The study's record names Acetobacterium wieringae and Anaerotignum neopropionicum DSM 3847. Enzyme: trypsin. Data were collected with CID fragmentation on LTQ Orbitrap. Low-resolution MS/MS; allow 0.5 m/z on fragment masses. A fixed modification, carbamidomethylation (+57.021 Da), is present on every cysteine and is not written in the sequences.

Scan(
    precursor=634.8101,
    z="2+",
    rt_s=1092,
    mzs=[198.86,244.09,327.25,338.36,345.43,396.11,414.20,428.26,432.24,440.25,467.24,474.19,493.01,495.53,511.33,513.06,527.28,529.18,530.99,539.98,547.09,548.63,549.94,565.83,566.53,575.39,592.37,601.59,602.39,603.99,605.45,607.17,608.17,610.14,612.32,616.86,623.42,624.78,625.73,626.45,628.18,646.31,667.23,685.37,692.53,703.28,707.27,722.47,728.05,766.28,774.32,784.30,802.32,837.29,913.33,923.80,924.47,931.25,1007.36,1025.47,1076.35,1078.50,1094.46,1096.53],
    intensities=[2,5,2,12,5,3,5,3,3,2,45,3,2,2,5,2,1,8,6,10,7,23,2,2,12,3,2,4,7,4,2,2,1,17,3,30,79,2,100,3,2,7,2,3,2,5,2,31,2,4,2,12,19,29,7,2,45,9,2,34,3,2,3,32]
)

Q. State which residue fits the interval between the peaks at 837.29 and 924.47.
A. Spacing 87.18 -> serine (S), residue mass 87.03.

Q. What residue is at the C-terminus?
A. Arginine (R)

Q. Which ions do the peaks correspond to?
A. y2 = 338.36; y3 = 467.24; y4 = 566.53; y5 = 623.42; y6 = 722.47; y7 = 837.29; y8 = 924.47; y9 = 1025.47; y10 = 1096.53; y10^2+ = 548.63; b3 = 244.09; b5 = 432.24; b6 = 547.09; b7 = 646.31; b8 = 703.28; b9 = 802.32; b10 = 931.25; b11 = 1094.46; y10-18^2+ = 539.98; b4-18 = 327.25; b5-18 = 414.20; b6-18 = 529.18; b8-18 = 685.37; b9-18 = 784.30; b10-18 = 913.33; p-18^2+ = 625.73

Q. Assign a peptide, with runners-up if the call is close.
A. TAATSDVGVEYR
Estimated confidence: high
Close rivals: none close

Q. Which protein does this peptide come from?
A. Clostridial hydrophobic W (FXB42_07820, A0A5D0WNU2, Acetobacterium wieringae), residues 44 to 55; number of other genes with the same peptide: 1.

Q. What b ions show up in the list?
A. b3, b5, b6, b7, b8, b9, b10 and b11.

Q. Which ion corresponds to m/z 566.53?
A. Ion y4 is the peak at m/z 566.53: the last 4 residues (VEYR), charge 1+.